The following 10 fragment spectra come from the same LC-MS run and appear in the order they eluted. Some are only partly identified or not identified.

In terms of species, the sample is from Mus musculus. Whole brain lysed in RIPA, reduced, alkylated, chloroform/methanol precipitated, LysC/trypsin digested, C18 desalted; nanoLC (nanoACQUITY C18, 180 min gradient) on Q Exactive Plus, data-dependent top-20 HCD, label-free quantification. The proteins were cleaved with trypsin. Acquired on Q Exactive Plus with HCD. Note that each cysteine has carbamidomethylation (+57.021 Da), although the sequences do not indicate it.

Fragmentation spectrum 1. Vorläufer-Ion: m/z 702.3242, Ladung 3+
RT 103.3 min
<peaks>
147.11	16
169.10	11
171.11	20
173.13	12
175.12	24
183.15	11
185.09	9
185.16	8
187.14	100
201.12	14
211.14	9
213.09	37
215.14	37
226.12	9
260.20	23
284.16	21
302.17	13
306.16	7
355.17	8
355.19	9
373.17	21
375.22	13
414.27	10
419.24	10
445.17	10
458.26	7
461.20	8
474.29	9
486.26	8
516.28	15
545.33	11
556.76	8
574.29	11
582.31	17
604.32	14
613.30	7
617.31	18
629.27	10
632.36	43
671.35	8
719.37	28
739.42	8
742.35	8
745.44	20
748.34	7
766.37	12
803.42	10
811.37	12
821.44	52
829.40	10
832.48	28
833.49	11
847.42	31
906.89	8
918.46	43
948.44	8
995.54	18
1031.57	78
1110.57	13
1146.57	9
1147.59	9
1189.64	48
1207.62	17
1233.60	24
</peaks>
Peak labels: y1 (147.11), b3-H2O (226.12), y2 (260.20), int. SAVD (373.17), y3 (375.22), y4 (474.29), y5 (545.33), y11++ (604.32), y6 (632.36), y7 (745.44), y8 (832.48), y9 (995.54), y10 (1110.57), y11 (1207.62)
Candidates: {"GSVCDGSYAPDYSLSAVDLK via the M+1 peak": "99%"}

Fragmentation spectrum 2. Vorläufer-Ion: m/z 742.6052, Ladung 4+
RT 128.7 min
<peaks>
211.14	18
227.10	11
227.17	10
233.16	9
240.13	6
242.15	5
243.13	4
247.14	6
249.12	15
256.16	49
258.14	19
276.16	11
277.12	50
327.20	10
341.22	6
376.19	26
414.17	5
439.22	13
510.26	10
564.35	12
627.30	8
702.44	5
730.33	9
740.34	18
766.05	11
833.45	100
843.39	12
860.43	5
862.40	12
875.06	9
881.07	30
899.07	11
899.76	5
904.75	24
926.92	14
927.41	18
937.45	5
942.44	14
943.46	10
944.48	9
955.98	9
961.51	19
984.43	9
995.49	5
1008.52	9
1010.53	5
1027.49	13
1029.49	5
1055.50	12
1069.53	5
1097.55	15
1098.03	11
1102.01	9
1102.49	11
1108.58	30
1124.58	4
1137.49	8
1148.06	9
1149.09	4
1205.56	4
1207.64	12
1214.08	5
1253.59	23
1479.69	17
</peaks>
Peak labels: int. LAG (242.15), b3 (256.16), y2-H2O (258.14), y2 (276.16), b4 (327.20), y3 (439.22), y4 (510.26), y11++ (627.30), y6 (740.34), y24+++ (881.07), y25+++ (904.75), y16++ (926.92), y16++ iso1 (927.41), y26+++ (942.44), y17++ (984.43), y9 (1027.49), b12-H2O (1097.55), y11 (1253.59)
Candidates: {"AALAGGTTMIIDHVVPEPESSLTEAYEK with a calcium ion in place of two protons (+37.947 Da); the site is not settled": "40%", "another sequence or form": "60%"}

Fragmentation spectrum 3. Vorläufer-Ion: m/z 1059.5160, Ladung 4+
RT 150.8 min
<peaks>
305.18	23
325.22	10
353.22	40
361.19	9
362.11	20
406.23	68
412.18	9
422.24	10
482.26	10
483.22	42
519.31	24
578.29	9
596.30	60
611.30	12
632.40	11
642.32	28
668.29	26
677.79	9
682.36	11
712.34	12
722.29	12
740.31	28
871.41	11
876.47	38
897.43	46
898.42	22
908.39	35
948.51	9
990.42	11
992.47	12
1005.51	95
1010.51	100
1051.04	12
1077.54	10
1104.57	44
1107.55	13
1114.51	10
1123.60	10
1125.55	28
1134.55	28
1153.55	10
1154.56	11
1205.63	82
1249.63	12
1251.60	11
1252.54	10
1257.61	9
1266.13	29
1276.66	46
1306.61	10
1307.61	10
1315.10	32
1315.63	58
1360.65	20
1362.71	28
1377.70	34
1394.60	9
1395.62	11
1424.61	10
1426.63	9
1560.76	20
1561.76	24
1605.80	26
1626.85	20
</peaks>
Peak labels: y3 (305.18), y9 (992.47), b19-H2O++ (1125.55), b19++ (1134.55), y12 (1249.63), y13 (1362.71)
Candidates: {"CSVLGNNLKDLVDQYQQYEDASCGLLSGLQACEAKASK via the M+2 peak": "50%", "another sequence or form": "50%"}

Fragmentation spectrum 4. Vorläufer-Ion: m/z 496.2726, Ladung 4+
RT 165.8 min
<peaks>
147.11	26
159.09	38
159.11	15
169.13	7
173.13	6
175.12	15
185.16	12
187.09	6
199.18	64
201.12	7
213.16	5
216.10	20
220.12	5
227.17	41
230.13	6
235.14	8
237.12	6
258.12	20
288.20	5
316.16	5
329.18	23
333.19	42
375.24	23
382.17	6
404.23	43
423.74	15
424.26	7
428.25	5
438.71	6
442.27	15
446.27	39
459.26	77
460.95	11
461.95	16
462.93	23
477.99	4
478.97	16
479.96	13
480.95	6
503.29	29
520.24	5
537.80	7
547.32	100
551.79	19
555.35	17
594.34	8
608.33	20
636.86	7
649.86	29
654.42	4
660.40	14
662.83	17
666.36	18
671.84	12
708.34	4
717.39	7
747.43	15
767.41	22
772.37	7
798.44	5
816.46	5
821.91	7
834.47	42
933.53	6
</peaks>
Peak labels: y1 (147.11), immonium W (159.09), a2 (199.18), b2 (227.17), y2-NH3 (316.16), y2 (333.19), y3 (404.23), y4 (503.29), y11-H2O++ (662.83), y5 (666.36), y11++ (671.84), y6 (767.41), y13++ (772.37), y14++ (821.91)
Candidates: {"LLIVSNPVDILTYVAWK + a calcium ion in place of two protons (+37.947 Da) (site open)": "90%"}

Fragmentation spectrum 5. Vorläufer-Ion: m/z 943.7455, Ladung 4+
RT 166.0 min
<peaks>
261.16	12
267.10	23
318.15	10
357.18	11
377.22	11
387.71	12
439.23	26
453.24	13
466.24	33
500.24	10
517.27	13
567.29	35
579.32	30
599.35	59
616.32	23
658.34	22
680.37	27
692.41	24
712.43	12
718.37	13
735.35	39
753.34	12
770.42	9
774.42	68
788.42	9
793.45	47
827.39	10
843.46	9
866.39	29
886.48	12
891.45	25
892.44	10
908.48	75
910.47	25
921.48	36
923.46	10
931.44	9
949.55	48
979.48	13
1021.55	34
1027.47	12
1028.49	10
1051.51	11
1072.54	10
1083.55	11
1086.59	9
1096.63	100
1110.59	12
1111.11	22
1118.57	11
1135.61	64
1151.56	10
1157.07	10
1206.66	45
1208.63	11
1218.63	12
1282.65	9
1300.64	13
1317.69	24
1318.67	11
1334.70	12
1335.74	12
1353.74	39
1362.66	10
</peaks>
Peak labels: y3 (439.23), y4 (567.29), y5 (680.37), y6 (793.45), y7-NH3 (891.45), y7 (908.48), y8 (1021.55), y9-NH3 (1118.57), y9 (1135.61), y10 (1206.66), b22++ (1218.63), b23++ (1282.65), y11-NH3 (1317.69), y11 (1334.70)
Candidates: {"LSGFTTNIVDIILAHHFGQEELQANLDLIQTYR via the M+2 peak": "85%", "another sequence or form": "15%"}

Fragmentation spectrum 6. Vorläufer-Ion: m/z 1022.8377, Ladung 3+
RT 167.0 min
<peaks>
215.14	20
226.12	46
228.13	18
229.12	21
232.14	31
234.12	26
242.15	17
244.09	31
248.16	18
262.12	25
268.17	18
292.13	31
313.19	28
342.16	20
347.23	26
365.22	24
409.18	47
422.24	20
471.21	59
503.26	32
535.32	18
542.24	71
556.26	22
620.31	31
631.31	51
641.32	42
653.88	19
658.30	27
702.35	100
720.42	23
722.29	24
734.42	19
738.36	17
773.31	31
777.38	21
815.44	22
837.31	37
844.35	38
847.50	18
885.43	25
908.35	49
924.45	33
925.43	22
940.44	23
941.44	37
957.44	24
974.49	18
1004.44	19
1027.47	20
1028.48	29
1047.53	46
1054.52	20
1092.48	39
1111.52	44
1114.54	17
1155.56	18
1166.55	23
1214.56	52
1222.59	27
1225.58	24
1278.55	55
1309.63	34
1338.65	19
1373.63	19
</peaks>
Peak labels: y2 (232.14), a2 (234.12), b2 (262.12), int. GLP (268.17), int. LAQ (313.19), b3 (409.18), int. PQPV (422.24), int. PQPVL (535.32), b4 (556.26), y6 (722.29), y7-CH4SO (773.31), y7 (837.31), y8-CH4SO (844.35), y8 (908.35), b8 (941.44), y9-CH4SO (957.44), y19-NH3++ (1054.52), y10 (1092.48), b10 (1166.55), y11-CH4SO (1214.56), y11 (1278.55), y12-H2O (1373.63)
Candidates: {"NFFFQSGLPQPVLAQIWALADM(ox)NNDGR via the M+1 peak": "90%"}

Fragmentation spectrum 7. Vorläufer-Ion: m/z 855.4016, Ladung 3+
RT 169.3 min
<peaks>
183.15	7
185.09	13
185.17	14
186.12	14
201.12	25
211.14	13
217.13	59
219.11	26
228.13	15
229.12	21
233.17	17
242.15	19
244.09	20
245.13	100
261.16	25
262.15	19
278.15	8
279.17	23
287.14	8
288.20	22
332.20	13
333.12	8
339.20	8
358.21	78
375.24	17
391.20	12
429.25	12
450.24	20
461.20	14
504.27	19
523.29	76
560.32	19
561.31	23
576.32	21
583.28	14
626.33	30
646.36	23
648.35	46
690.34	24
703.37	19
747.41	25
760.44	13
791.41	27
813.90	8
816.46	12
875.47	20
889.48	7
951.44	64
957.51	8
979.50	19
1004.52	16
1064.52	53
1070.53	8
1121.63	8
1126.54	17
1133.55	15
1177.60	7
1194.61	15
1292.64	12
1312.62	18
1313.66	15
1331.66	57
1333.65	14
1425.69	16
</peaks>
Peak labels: a2 (233.17), b2 (261.16), y3 (391.20), y4 (504.27), y6 (791.41), y7 (951.44), y8 (1064.52), y9 (1177.60)
Candidates: {"LFDQWYNSSMNIICTWLTDR via the M+1 peak": "75%", "LFDQWYNSSMN(deam)IICTWLTDR": "10%", "another sequence or form": "15%"}
Deamidation and a 13C precursor both add about 1 Da.

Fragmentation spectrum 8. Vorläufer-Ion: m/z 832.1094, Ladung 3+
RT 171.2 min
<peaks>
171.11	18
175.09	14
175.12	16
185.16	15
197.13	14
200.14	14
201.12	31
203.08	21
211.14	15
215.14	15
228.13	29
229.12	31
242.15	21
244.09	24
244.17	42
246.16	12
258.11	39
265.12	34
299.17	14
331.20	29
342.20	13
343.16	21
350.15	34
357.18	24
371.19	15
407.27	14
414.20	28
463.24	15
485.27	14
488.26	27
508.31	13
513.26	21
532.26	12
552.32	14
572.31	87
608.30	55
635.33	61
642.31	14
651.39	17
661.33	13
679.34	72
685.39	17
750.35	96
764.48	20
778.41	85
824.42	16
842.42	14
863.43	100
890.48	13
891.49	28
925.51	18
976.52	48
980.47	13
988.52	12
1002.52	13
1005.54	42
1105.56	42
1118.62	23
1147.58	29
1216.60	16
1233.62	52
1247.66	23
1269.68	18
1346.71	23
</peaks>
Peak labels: a2 (175.09), b2 (203.08), int. VAG (228.13), y2 (244.17), y3 (331.20), int. VEL (342.20), b3 (350.15), int. VQE (357.18), y4-NH3 (371.19), b4 (463.24), y6 (608.30), y7-H2O (661.33), y7 (679.34), y8 (778.41), b8 (890.48), y9 (891.49), y10-NH3 (988.52), y10 (1005.54), y11 (1118.62), b10 (1147.58), y12 (1247.66)
Candidates: {"AMFLQSLVQEVELNIVAGYGSPK via the M+1 peak": "99%"}

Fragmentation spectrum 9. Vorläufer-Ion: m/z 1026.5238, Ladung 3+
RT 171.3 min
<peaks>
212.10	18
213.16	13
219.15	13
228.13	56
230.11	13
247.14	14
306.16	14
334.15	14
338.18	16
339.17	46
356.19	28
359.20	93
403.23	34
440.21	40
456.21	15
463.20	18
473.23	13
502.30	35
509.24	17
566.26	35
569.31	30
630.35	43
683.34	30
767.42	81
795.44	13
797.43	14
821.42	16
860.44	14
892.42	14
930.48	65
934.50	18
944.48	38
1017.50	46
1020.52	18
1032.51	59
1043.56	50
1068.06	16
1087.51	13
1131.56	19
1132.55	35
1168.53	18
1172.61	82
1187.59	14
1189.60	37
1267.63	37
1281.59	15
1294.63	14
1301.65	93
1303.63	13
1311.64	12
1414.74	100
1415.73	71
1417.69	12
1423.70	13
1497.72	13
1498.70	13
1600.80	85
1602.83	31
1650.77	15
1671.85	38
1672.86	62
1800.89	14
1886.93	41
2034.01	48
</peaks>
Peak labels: int. QT-H2O (212.10), int. VL (213.16), int. VF-CO (219.15), b2 (228.13), int. QT (230.11), int. VF (247.14), b3-H2O (338.18), b3-NH3 (339.17), b3 (356.19), y3 (403.23), b4-NH3 (440.21), y4 (502.30), y5 (630.35), b7-NH3 (683.34), y6 (767.42), b8-H2O (795.44), y7 (930.48), b9 (944.48), y16++ (1017.50), parent-NH3+++ (1020.52), b10 (1043.56), y18++ (1132.55), y9 (1172.61), y10 (1301.65), y11 (1414.74), y12 (1600.80), y13 (1671.85), y13 iso1 (1672.86), y15 (1886.93), b18 (2034.01)
Candidates: {"QVQTSGVLMVFSQAWLEELYHQVLDR via the M+1 peak": "99%"}

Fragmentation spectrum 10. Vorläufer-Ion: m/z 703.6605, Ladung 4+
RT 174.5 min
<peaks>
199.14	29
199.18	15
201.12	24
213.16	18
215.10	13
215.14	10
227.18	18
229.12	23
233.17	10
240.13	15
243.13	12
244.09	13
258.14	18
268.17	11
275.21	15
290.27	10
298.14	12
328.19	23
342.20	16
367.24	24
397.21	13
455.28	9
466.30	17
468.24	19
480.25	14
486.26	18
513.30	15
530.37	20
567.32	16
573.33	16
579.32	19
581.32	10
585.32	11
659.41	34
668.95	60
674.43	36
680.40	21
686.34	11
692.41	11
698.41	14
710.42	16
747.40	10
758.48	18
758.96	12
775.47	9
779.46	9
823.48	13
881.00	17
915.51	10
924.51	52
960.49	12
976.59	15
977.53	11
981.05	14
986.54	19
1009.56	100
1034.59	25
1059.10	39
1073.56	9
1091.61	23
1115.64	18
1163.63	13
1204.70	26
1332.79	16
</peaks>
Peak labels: b2 (199.14), b4-H2O (367.24), b5-H2O (466.30), y6 (674.43), y7 (775.47), y10 (1034.59), y11 (1163.63), y23-H2O++ (1204.70)
Candidates: {"VVVSVPAEVTVILLDIEGTTTPIAFVK via the M+1 peak": "60%", "another sequence or form": "40%"}